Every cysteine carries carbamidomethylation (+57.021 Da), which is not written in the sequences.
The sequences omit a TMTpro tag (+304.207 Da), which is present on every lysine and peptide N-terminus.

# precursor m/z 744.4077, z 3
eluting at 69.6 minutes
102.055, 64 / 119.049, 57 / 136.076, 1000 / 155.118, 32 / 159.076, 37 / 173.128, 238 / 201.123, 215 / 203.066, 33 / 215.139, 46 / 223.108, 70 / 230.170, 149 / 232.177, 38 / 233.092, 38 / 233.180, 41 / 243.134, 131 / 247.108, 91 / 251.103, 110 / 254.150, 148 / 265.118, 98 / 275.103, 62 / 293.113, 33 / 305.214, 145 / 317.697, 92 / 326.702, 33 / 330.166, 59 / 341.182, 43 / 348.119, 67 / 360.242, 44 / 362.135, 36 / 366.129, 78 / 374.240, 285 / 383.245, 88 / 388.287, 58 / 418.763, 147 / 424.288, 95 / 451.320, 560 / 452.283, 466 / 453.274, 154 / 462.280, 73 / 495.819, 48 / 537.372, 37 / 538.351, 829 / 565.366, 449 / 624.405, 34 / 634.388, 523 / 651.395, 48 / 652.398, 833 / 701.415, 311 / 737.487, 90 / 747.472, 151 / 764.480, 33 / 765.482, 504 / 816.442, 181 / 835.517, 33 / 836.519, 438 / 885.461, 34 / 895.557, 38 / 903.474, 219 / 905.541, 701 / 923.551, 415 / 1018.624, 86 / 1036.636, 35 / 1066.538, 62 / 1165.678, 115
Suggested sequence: FISLASLEYSDYSK (confident, 99%)
Mods: only the fixed ones
Calculated monoisotopic mass: 2230.2018 Da
Precursor mass error: -0.3 ppm
Explained intensity: 85%
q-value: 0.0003
Source protein: Translation initiation factor eIF2B subunit alpha (EIF2B1, Q14232)
Protein positions: 75-88
Neutral mass: 2230.201 Da
Peaks accounted for: 136.076 (imm. Y); 652.398 (b3+); 538.351 (y2+); 905.541 (b6-H2O+); 451.320 (y1+); 634.388 (b3-H2O+); 765.482 (b4+); 452.283 (b1+); 565.366 (b2+); 836.519 (b5+); 923.551 (b6+); 701.415 (y3+); 173.128 (IS-CO internal); 903.474 (y5+); 201.123 (IS internal); 816.442 (y4+); 747.472 (b4-H2O+); 305.214 (whole tag); 243.134 (LE internal); 1165.678 (b8+); 251.103 (YS internal); 265.118 (EY-CO internal); 424.288 (a1+); 737.487 (a4+); 1018.624 (b7-H2O+); 366.129 (YSD internal); 223.108 (YS-CO internal); 348.119 (YSD-H2O internal); 102.055 (imm. E); 275.103 (EY-H2O internal); 1066.538 (y6+); 330.166 (SLE internal); 215.139 (LE-CO internal); 895.557 (a6+); 233.092 (YS-H2O internal); 159.076 (AS internal); 537.372 (a2+); 1036.636 (b7+); 624.405 (a3+); 885.461 (y5-H2O+); 203.066 (SD internal); 293.113 (EY internal)

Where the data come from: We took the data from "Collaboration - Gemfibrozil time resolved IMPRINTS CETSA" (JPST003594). The biological source of the sample is Homo sapiens. Experimental condition: strain: PC3; fraction: 18. The proteins had been digested by trypsin. Which instrument and fragmentation? Q Exactive and HCD.